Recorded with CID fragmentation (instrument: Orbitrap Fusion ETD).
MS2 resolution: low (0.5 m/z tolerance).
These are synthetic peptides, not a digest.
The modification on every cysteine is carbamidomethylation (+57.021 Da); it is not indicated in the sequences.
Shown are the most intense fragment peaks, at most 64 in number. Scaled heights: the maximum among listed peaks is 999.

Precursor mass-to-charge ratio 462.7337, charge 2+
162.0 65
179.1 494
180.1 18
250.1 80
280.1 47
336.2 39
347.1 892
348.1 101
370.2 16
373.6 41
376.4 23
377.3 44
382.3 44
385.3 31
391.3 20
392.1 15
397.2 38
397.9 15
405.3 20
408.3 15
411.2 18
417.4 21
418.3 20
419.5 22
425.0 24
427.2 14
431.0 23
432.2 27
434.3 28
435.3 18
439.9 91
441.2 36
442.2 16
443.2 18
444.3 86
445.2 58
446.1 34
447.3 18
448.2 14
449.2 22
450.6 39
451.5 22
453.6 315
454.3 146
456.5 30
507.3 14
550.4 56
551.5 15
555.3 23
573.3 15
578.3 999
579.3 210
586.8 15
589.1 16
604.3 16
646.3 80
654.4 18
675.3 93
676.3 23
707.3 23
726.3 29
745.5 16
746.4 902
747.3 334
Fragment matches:
578.3 b5
746.4 b7
347.1 y3
179.1 y1
747.3 b7 13C
453.6 parent-H2O++
579.3 b5 13C
675.3 b6
250.1 y2
550.4 a5
336.2 b3
726.3 y6
676.3 b6 13C
Putative peptide: VVHELPAC [firm]
Monoisotopic mass: 923.4535 Da; Backbone bonds with an ion: 5 of 7; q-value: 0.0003; Measured neutral mass: 923.453 Da; Termini: one end was not made by the enzyme; Order not fixed by the main ion series: E4-L5